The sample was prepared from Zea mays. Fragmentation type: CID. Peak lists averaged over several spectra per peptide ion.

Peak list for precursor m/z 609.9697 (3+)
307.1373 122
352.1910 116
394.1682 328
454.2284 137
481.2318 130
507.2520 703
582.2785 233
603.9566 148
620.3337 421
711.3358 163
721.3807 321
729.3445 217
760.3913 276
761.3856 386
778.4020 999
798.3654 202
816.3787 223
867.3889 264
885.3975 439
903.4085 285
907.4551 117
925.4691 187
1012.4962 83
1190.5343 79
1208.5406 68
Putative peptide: TLHETFSSFGTILSC[Carbamidomethyl]K
ID confidence: 99%
Runners-up: none
Modified residues: carbamidomethylation on C15 | Molecular formula: C81H126N20O26S | Monoisotopic mass: 1826.8873 Da | Explained intensity: 90% | Backbone bonds with an ion: 12 of 15 | Stretches of unproven order: T1-H3, C15-K16
Matched peaks:
307.1373,y2
352.1910,b3
394.1682,y3
454.2284,y8-H2O^2
481.2318,b4
507.2520,y4
582.2785,b5
603.9566,prec-H2O^3
620.3337,y5
711.3358,b6-H2O
721.3807,y6
729.3445,b6
760.3913,y7-H2O
778.4020,y7
798.3654,b7-H2O
816.3787,b7
885.3975,b8-H2O
903.4085,b8
907.4551,y8-H2O
925.4691,y8
1012.4962,y9
1190.5343,b11-H2O
1208.5406,b11